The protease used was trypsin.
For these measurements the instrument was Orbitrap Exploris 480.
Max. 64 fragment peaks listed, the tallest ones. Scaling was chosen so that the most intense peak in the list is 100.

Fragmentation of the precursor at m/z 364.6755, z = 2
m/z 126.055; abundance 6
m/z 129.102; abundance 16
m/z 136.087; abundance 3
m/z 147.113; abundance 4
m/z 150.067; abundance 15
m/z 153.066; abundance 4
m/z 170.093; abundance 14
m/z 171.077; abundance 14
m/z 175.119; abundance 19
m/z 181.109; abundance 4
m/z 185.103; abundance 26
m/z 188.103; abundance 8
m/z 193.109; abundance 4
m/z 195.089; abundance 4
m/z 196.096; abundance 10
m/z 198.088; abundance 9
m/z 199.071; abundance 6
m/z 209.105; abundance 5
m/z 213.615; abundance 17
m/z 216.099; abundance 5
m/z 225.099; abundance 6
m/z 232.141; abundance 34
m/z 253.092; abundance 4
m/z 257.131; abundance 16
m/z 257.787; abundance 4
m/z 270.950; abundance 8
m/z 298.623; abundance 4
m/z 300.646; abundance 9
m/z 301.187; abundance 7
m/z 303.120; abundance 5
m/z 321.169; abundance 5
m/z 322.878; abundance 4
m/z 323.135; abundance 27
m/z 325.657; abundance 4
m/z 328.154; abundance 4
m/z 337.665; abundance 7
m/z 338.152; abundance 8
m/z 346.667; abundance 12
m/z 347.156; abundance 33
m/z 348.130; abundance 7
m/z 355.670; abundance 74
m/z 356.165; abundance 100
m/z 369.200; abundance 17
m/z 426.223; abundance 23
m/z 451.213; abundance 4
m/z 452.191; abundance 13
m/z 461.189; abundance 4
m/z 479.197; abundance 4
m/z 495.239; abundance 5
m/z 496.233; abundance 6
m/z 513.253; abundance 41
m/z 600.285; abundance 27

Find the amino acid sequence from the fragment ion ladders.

The precursor's neutral mass is 727.336 Da, given m/z 364.6755 and charge 2+.

y series from the C-terminal end, starting value H2O + H+ (19.018):
y1 175.119: +156.101 = R
y2 232.141: +57.022 = G
y3 369.200: +137.059 = H
y4 426.223: +57.023 = G
y5 513.253: +87.030 = S
y6 600.285: +87.032 = S
Beyond the last y ion, up to the whole peptide (MH+): 128.06 = Q

Matched peptide: QSSGHGR. Calculated mass: 727.336 Da.

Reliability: very strong
Assignments:
356.165 → parent-NH3²⁺
355.670 → parent-H2O²⁺
513.253 → y5
232.141 → y2
600.285 → y6
426.223 → y4
175.119 → y1
369.200 → y3
213.615 → y4²⁺
257.131 → y5²⁺
300.646 → y6²⁺
198.088 → b2-H2O
188.103 → a2
199.071 → b2-NH3
495.239 → y5-H2O
216.099 → b2
195.089 → int(GH)
479.197 → b5-H2O